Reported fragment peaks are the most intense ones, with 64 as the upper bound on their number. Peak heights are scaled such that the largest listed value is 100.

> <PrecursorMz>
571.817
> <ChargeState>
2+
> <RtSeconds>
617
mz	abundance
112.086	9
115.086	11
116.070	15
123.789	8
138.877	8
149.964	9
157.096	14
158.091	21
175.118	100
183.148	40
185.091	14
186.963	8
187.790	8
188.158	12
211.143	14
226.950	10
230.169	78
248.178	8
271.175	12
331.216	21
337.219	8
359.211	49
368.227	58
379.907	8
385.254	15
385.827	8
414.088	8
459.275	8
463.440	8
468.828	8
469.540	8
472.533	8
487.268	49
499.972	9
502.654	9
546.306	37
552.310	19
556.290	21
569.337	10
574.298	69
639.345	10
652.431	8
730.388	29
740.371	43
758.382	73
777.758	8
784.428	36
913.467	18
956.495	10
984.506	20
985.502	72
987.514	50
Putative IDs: {"(+229.16)-Q(+0.98)QSPSPIR": "confident"}
Chemical formula: C46[13C]4H84N13[15N]O16 | Monoisotopic mass: 1141.6294 Da | Backbone bonds with an ion: 5 of 7 | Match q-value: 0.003 | Precursor neutral mass: 1141.619 Da
Matched peaks: y1 at 175.118; cleaved tag at 230.169; b5 at 758.382; b3 at 574.298; y3-NH3 at 368.227; b1 at 359.211; b2 at 487.268; b5-H2O at 740.371; int PI-CO at 183.148; a3 at 546.306; y7 at 784.428; a5 at 730.388; b3-H2O at 556.290; a1 at 331.216; y1-NH3 at 158.091; y5-NH3 at 552.310; y3 at 385.254; int PI at 211.143; int SP at 185.091; int SP-CO at 157.096; y2-NH3 at 271.175; y6-NH3 at 639.345; y5 at 569.337; imm R-NH3 at 112.086; a2 at 459.275

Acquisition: Cleavage enzyme: trypsin. Dissociation method: HCD.